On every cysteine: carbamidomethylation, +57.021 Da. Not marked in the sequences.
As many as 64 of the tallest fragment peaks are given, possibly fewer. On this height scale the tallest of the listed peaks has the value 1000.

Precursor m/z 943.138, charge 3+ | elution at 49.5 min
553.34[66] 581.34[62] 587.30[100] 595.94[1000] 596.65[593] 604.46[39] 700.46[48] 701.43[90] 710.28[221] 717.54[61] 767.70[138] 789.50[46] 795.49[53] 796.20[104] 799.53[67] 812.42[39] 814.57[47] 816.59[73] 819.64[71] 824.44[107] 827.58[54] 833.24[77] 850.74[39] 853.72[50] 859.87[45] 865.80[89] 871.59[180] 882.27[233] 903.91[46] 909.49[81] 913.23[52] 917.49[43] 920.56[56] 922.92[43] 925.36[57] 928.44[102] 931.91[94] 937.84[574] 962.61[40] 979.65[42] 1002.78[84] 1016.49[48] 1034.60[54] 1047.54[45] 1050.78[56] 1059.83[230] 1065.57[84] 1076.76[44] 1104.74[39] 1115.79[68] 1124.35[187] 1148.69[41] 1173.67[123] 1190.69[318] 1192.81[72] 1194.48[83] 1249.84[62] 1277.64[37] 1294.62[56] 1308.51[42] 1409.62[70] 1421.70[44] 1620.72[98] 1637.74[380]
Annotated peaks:
ion	m/z
y5	604.46
y6	717.54
y7	816.59
y8	979.65
y10	1190.69
y10(2+)	595.94
y13(2+)	767.70
y16(2+)	882.27
y18(2+)	1002.78
y19(2+)	1059.83
y20(2+)	1124.35
y21(2+)	1192.81
y22(2+)	1249.84
b5	581.34
b6	710.28
b7	824.44
b9	1065.57
b12	1294.62
b13	1409.62
b15	1637.74
b15(2+)	819.64
y5-17	587.30
y6-17	700.46
y7-17	799.53
y8-17	962.61
y10-17	1173.67
b15-17	1620.72
a8 or y24(3+)	909.49
Likeliest peptide: TDLNHENLKGGDDLDPNYVLSSRVR
Posterior probability: 99%
Elemental formula: C119H191N37O43 | Calculated mass: 2826.3896 Da | Explained intensity: 56% | Bond coverage: 13 of 24 | Precursor neutral mass: 2826.392 Da | Residues the ladder does not order: T1-L3, L8-K9, G10-D12, L14-D15, P16-N17, S21-R25

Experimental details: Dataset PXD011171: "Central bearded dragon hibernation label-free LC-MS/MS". The sample comes from Pogona vitticeps. Enzymatic digestion was performed using trypsin. Instrument: Orbitrap Fusion Lumos. Expect fragment mass errors of up to 0.5 m/z.